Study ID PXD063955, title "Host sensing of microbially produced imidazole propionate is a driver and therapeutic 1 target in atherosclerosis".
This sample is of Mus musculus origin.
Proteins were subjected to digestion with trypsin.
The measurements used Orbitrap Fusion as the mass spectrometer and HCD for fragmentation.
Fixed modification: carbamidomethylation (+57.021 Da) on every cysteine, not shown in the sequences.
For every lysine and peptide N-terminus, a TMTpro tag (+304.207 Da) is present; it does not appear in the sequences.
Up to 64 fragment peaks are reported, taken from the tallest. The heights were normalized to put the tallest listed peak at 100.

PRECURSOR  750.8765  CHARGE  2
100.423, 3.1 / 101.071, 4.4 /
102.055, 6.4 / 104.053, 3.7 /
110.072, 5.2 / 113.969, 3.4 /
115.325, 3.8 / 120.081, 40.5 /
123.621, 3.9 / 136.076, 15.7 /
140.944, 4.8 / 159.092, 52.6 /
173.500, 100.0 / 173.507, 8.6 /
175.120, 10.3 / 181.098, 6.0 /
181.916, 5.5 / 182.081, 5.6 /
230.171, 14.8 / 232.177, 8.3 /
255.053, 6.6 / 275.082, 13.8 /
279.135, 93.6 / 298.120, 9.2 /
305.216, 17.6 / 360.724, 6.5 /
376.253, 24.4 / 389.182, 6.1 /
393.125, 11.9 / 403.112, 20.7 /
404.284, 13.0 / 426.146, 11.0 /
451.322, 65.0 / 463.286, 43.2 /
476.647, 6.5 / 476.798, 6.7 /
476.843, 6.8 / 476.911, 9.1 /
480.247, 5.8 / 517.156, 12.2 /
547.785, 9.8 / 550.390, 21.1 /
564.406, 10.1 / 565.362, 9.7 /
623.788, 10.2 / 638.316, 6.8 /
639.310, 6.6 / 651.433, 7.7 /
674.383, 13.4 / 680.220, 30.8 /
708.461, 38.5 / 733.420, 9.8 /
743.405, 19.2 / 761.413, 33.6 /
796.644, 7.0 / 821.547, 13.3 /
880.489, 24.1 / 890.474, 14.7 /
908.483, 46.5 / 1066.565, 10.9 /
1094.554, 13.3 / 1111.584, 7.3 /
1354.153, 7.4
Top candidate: ASPNSFWQPY
How sure: confident
Chemical formula: C65[13C]7H98N14[15N]2O19
Calculated mass: 1499.7370 Da
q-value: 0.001
Organism: Mus musculus
Peptide ends: one end was not made by the enzyme
Residues whose order the peaks leave open: P3-N4
Annotation: 279.135: y2, 159.092: immonium W, 908.483: b6, 463.286: b2, 120.081: immonium F, 761.413: b5, 376.253: b1, 880.489: a6, 743.405: b5-H2O, 305.216: cleaved tag, 136.076: immonium Y, 890.474: b6-H2O, 674.383: b4, 1094.554: b7, 1066.565: a7, 733.420: a5, 389.182: y3-H2O, 182.081: y1, 101.071: immonium Q